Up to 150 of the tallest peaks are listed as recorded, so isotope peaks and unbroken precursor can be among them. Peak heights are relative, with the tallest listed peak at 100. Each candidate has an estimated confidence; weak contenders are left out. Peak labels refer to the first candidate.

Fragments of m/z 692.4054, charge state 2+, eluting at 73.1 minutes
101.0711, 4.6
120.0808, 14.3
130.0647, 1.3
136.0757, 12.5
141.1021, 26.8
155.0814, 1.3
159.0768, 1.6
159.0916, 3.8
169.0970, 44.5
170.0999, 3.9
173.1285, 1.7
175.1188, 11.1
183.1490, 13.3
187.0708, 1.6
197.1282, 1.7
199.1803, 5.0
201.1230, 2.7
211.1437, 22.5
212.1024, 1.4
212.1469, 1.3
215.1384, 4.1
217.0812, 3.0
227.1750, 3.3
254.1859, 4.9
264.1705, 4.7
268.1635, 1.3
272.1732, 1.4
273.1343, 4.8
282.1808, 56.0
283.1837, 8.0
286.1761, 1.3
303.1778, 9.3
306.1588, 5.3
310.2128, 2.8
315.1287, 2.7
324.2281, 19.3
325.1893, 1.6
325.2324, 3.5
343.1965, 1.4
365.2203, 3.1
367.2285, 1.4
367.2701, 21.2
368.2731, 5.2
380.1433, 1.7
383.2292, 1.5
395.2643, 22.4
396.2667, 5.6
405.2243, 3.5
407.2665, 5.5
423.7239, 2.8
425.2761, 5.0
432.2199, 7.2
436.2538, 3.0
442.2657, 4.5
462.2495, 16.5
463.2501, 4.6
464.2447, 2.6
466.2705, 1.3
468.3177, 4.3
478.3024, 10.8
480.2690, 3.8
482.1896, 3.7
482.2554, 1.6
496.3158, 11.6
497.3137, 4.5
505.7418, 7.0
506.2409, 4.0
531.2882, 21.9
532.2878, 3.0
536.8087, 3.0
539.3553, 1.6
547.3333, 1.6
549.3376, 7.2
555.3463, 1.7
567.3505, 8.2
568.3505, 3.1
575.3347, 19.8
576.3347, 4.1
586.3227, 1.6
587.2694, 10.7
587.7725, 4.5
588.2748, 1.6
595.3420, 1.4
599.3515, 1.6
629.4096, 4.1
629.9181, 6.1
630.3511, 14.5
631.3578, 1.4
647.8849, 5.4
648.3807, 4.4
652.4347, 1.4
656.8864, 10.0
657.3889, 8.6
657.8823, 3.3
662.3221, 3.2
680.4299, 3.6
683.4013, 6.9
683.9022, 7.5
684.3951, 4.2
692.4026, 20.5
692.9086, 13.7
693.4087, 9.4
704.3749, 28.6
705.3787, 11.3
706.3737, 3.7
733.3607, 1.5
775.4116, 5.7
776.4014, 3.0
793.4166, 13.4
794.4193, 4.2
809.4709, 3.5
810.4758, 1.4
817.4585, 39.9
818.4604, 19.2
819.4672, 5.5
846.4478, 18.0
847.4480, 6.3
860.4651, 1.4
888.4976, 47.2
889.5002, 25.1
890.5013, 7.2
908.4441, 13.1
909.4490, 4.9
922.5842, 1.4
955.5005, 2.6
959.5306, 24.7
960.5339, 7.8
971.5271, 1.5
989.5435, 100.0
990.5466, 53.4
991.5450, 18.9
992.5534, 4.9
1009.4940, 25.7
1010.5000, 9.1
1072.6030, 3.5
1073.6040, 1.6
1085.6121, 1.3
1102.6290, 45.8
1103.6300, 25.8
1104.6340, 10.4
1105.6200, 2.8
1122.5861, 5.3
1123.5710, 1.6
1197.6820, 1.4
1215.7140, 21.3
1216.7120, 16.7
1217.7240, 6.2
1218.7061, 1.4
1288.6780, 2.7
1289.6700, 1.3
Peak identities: y1 +R = 175.1188; y2 +M = 306.1588; y3 +V = 405.2243; y4 +G = 462.2495; y5 +I = 575.3347; y6 +E = 704.3749; y7 +L = 817.4585; y8 +A = 888.4976; y9 +T = 989.5435; y10 +L = 1102.6290; y11 +L = 1215.7140; y12²⁺ +P = 656.8864; b2 +AP = 169.0970; b3 +L = 282.1808; b4 +L = 395.2643; b5 +T = 496.3158; b6 +A = 567.3505; b7 +L = 680.4299; b8 +E = 809.4709; y9-H2O = 971.5271; y11-H2O²⁺ = 599.3515; y12-H2O²⁺ = 647.8849; b3-H2O = 264.1705; b5-H2O = 478.3024; b6-H2O = 549.3376; a2 = 141.1021; a3 = 254.1859; a4 = 367.2701; a5 = 468.3177; a6 = 539.3553; a7 = 652.4347; prec-H2O²⁺ = 683.4013; prec²⁺ = 692.4026; internal PL-CO = 183.1490; internal LT-H2O = 197.1282; internal LL-CO = 199.1803; internal PL = 211.1437; internal LT = 215.1384; internal LL = 227.1750; internal LTA-H2O = 268.1635; internal LTA = 286.1761; internal PLL = 324.2281; internal PLLT = 425.2761; b2 isotope = 170.0999; internal PL isotope = 212.1469; b3 isotope = 283.1837; internal PLL isotope = 325.2324; a4 isotope = 368.2731; b4 isotope = 396.2667; y4 isotope = 463.2501; b6 isotope = 568.3505; y5 isotope = 576.3347; y12-H2O²⁺ isotope = 648.3807; y12²⁺ isotope = 657.3889; prec-H2O²⁺ isotope = 683.9022; prec²⁺ isotope = 692.9086; prec²⁺ 2nd isotope = 693.4087; y6 isotope = 705.3787; b8 isotope = 810.4758; y7 isotope = 818.4604; y7 2nd isotope = 819.4672; y8 isotope = 889.5002; y8 2nd isotope = 890.5013; y9 isotope = 990.5466; y9 2nd isotope = 991.5450; y9 3rd isotope = 992.5534; y10 isotope = 1103.6300; y10 2nd isotope = 1104.6340; y11 isotope = 1216.7120; y11 2nd isotope = 1217.7240
Sequence: APLLTALEIGVMR (99%)
Share of listed intensity explained: 72%
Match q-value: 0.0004
Source protein: ATP synthase epsilon chain (atpC, P26533)
Position in protein: 38-50
Species: Synechocystis sp.
Neutral mass: 1382.796 Da
Peptide ends: one end was not made by the enzyme
Stretches of unproven order: none

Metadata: Taxon: Synechocystis sp. PCC 6803 substr. GT-S. Conditions of this sample: treatment: BS3 chemical cross-linking. Proteolysis was carried out with trypsin. Mass spectrometer: Q Exactive HF.